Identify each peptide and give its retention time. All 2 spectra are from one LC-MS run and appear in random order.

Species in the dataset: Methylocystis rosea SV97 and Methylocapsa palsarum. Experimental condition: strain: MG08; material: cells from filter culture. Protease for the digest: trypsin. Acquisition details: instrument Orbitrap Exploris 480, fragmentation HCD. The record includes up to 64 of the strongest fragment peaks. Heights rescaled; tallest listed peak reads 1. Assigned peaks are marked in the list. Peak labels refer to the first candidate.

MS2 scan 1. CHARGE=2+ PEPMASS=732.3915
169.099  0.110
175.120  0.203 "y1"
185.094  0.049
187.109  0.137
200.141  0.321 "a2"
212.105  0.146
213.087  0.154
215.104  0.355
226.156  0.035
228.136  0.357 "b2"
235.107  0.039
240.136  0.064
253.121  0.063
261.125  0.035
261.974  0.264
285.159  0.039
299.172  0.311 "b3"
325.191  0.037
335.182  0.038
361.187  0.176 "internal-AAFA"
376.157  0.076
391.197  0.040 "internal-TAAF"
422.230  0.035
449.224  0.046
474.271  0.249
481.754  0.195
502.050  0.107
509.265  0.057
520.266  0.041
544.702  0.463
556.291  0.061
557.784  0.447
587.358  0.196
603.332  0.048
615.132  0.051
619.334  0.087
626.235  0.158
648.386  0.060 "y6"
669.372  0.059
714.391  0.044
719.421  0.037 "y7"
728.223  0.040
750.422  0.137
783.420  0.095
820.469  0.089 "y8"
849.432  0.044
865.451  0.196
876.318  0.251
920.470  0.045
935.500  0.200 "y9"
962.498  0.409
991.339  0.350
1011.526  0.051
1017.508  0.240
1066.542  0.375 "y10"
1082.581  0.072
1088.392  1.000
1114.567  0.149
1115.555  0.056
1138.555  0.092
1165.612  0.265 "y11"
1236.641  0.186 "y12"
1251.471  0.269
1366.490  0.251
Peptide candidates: {"NLAVMDTAAFALAR": "99%"}
tR = 37.4 min

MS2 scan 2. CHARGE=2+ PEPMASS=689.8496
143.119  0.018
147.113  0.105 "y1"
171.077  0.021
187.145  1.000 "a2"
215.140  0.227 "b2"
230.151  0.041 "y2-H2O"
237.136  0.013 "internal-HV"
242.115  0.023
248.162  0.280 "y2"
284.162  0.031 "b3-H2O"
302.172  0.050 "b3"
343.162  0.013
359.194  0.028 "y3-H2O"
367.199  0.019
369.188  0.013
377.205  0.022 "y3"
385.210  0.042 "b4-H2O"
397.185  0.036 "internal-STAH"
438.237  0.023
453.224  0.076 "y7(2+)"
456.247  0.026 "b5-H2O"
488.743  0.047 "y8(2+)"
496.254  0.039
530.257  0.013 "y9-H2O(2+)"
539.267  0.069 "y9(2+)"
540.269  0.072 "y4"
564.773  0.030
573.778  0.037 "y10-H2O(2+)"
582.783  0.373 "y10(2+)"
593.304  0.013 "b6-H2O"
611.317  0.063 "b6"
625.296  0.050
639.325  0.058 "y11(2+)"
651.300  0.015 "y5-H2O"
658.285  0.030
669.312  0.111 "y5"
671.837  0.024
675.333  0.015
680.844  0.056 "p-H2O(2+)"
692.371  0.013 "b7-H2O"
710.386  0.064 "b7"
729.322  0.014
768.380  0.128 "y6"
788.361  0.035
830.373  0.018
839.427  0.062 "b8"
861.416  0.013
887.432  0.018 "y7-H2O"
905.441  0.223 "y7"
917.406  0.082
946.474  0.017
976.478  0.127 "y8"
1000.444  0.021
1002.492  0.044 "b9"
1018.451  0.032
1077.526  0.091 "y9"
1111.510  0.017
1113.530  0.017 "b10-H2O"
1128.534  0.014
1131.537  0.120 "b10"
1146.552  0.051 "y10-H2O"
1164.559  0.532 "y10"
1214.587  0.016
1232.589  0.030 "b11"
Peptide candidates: {"TISTAHVEYETK": "99%"}
tR = 23.5 min